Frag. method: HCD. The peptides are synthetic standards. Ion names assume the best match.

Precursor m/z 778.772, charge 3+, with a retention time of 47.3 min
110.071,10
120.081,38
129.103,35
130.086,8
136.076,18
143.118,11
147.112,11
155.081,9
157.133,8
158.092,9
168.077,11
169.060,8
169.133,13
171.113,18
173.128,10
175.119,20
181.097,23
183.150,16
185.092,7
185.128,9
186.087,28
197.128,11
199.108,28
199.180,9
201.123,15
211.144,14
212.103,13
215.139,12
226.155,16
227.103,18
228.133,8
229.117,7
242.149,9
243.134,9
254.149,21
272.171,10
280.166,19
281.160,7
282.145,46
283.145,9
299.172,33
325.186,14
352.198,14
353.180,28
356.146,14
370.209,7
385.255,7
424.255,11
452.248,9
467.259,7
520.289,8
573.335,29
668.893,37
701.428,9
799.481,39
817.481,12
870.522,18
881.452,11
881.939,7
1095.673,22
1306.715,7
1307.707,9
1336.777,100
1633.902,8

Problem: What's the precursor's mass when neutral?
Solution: The value is 2333.294 Da, the product of (m/z − 1.00728) and 3.

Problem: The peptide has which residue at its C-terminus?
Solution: Arginine, symbol R.

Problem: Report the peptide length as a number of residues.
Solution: 23 residues in total.

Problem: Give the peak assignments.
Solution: imm(F) = 120.081, GI-CO internal = 143.118, PG internal = 155.081, IA-CO internal = 157.133, a2+ = 158.092, b2-H2O+ = 168.077, b2-NH3+ = 169.060, VP-CO internal = 169.133, GI internal = 171.113, TV-CO internal = 173.128, y1+ = 175.119, TP-H2O internal = 181.097, IP-CO internal = 183.150, SP internal = 185.092, IA internal = 185.128, b2+ = 186.087, VP internal = 197.128, TP internal = 199.108, TV internal = 201.123, IP internal = 211.144, PK internal = 226.155, GIA internal = 242.149, VPG internal = 254.149, y2+ = 272.171, b3-H2O+ = 281.160, b3-NH3+ = 282.145, b3+ = 299.172, b4-H2O+ = 352.198, b4-NH3+ = 353.180, b4+ = 370.209, y3+ = 385.255, b5-NH3+ = 452.248, PGSPK internal = 467.259, y13++ = 668.893, y7+ = 799.481, y16++ = 817.481, y8+ = 870.522, b9-H2O+ = 881.452, y10+ = 1095.673, y13+ = 1336.777

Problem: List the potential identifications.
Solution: QGIAVMTPTVPGSPKAPFLGIPR
P(correct): 99%

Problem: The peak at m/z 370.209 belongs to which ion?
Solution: The peak at m/z 370.209 belongs to b4+, i.e. the first 4 residues (QGIA), charge 1+.

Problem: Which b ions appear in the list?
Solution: b2, b3 and b4.

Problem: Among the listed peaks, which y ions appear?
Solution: y1, y2, y3, y7, y8, y10, y13 and y16.